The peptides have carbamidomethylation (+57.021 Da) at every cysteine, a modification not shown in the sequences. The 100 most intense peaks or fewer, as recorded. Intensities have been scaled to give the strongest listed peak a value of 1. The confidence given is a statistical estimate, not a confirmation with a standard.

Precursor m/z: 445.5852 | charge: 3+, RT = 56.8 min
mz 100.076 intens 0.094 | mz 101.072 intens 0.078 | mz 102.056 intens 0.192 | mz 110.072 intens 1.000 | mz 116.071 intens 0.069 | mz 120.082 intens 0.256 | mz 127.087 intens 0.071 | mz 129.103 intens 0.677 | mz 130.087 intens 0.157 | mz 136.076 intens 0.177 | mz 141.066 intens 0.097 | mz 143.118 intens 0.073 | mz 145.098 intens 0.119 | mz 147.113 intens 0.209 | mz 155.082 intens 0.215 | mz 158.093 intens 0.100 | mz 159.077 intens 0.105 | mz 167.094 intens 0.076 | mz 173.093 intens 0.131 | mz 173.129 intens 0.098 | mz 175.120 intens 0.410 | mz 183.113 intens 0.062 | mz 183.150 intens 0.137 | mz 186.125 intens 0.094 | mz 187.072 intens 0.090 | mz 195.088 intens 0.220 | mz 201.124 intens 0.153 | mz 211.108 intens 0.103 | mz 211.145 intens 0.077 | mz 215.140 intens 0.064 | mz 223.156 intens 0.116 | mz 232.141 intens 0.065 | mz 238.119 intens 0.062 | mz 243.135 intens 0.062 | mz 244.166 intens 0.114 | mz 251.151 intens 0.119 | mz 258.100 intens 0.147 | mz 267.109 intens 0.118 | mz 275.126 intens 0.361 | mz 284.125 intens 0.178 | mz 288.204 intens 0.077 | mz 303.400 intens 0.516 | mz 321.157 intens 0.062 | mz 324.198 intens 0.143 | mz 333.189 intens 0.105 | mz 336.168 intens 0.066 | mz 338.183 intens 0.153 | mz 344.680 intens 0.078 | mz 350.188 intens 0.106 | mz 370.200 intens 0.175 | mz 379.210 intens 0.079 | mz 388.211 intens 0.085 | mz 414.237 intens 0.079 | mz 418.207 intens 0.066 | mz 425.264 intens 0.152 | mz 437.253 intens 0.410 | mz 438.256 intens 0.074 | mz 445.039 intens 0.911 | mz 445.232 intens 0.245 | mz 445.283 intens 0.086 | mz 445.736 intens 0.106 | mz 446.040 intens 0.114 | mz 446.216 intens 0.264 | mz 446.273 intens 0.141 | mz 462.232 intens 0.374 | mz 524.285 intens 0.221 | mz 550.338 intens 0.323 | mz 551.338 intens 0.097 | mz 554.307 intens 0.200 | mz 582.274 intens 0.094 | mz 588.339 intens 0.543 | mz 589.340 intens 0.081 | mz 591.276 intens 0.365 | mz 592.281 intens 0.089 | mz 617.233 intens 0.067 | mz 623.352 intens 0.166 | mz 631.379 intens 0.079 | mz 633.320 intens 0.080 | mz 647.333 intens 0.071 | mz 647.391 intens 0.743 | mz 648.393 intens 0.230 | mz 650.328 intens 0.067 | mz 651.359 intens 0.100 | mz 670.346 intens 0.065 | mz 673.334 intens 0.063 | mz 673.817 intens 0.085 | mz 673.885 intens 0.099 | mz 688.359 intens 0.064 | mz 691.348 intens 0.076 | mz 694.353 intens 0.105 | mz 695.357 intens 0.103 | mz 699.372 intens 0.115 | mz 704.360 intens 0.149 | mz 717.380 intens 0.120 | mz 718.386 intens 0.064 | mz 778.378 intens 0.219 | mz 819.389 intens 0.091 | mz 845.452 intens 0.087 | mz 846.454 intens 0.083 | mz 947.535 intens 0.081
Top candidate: HHIGKDPLVYR (confidence 99%)
Calculated mass: 1333.7255 Da
Error: +6.2 ppm
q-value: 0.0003
Taxon: Drosophila melanogaster
Neutral mass: 1333.734 Da
Interpreted peaks: 110.072 = immonium H; 647.391 = y5; 437.253 = y3; 175.120 = y1; 275.126 = b2; 550.338 = y4; 648.393 = y5 13C; 136.076 = immonium Y; 370.200 = b3-H2O; 338.183 = y2; 324.198 = y5^2+; 158.093 = y1-NH3; 551.338 = y4 13C; 388.211 = b3; 947.535 = y8; 414.237 = int(IGKD); 344.680 = b6^2+; 438.256 = y3 13C; 336.168 = b6-NH3^2+; 670.346 = b6-H2O; 688.359 = b6; 321.157 = y2-NH3
Probable co-eluting peptide: ADLEETGR, 2+, precursor 445.72. Ions: 187.072 = b2; 232.141 = y2; 333.189 = y3; 462.232 = y4; 591.276 = y5; 704.360 = y6; 819.389 = y7

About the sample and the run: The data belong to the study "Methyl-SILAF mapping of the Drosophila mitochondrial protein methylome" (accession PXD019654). Source organism: Drosophila melanogaster. Protein cleavage by trypsin. MS/MS fragmentation: HCD.